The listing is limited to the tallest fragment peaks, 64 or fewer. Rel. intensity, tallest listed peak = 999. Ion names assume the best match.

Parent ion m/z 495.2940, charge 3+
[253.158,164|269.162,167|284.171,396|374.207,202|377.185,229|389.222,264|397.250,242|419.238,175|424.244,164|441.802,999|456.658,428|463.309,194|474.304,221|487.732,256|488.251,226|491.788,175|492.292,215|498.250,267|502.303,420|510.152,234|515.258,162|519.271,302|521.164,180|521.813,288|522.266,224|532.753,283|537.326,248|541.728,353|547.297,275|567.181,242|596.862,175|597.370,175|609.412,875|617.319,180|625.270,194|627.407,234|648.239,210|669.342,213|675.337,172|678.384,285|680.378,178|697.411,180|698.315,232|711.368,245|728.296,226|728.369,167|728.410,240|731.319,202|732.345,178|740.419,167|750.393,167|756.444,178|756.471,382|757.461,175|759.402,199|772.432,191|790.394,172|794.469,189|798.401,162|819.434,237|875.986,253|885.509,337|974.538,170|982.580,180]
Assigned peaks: y2 +HK at 284.171 | y3 +I at 397.250 | y5 +VI at 609.412 | y6 +F at 756.471 | y7 +E at 885.509 | y8 +P at 982.580 | y8 2+ at 491.788 | y10 2+ +PL at 596.862 | y11 2+ +Y at 678.384 | b3 +KYP at 389.222 | b4 +L at 502.303 | b6 +PE at 728.410 | b8 +FV at 974.538 | b6-NH3 at 711.368 | int YPL at 374.207 | y8 2+ iso1 at 492.292
Interpretation: KYPLPEFVIIHK
How sure: 99%
Calculated monoisotopic mass: 1482.8599 Da
Mass error: +0.2 ppm
Bonds covered: 10 of 11
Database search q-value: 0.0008
Measured neutral mass: 1482.860 Da
Peptide ends: one end was not made by the enzyme
Order not shown by the fragments: H11-K12

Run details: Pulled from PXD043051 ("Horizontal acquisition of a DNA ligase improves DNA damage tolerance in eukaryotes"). Source organism: Adineta vaga. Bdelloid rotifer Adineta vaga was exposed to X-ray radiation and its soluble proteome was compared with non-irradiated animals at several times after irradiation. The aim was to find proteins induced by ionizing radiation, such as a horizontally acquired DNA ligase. Sample conditions: material: whole animal soluble protein extract. Enzymatic digestion was performed using trypsin. Measurements were performed with timsTOF Pro as the instrument.